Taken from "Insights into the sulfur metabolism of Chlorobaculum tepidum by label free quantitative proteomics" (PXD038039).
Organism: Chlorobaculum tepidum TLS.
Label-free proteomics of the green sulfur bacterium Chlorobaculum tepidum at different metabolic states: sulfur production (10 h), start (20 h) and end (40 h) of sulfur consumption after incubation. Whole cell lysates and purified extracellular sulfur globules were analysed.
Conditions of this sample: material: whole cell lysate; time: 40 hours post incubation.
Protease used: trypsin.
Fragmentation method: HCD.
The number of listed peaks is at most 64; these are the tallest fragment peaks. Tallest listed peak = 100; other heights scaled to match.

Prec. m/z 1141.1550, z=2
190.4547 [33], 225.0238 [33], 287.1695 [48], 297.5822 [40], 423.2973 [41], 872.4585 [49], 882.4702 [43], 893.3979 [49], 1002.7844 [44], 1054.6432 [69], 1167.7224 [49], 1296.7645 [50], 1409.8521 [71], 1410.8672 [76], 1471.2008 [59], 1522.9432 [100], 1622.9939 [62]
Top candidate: TEGMGLAVILELPLVIINVMR (high, 90%)
Modifications: none | Molecular formula: C103H181N25O28S2 | Error: +0.2 ppm | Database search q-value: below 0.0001 | Precursor neutral mass: 2280.295 Da
Fragment annotation: 423.2973: LPLV internal, 872.4585: b9, 1054.6432: y9, 1167.7224: y10, 1296.7645: y11, 1409.8521: y12, 1410.8672: y12 M+1, 1522.9432: y13